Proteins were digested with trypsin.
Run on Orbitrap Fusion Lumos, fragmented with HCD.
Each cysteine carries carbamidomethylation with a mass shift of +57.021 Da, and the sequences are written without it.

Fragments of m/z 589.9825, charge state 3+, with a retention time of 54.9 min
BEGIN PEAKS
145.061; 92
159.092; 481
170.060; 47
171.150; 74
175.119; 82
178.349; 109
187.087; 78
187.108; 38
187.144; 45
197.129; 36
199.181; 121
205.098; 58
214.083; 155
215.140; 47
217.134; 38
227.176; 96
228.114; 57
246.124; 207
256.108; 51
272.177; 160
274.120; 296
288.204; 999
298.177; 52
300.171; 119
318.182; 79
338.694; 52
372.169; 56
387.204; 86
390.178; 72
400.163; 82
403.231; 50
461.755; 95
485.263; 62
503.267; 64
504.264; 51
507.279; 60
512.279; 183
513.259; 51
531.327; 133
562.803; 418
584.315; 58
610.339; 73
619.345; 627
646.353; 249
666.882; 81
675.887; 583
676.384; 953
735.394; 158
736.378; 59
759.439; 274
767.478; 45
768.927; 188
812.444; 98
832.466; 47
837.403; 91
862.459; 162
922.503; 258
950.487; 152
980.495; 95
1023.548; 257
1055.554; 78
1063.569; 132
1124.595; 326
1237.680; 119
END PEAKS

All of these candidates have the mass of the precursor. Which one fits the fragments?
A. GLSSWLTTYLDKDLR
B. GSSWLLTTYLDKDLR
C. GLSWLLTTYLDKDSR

Final answer: B, GSSWLLTTYLDKDLR.

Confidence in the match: 0.99
Ion assignments: 145.061 b2, 159.092 imm(W), 175.119 y1, 187.144 int(LT-CO), 197.129 int(LT-H2O), 199.181 int(LL-CO), 214.083 b3-H2O, 215.140 int(LT), 227.176 int(LL), 246.124 int(SW-CO), 256.108 int(SW-H2O), 272.177 int(WL-CO), 274.120 int(SW), 288.204 y2, 300.171 int(WL), 387.204 int(SWL), 400.163 b4-H2O, 403.231 y3, 461.755 y7++, 512.279 y8++, 531.327 y4, 562.803 y9++, 610.339 y10-H2O++, 619.345 y10++, 646.353 y5, 666.882 y11-H2O++, 675.887 y11++, 759.439 y6, 768.927 y12++, 812.444 y13++, 922.503 y7, 1023.548 y8, 1124.595 y9, 1237.680 y10
Likely co-fragmented peptide: GFIWPVAAYR (2+, m/z 590.32): 205.098 b2, 318.182 b3, 504.264 b4, 676.384 y6, 862.459 y7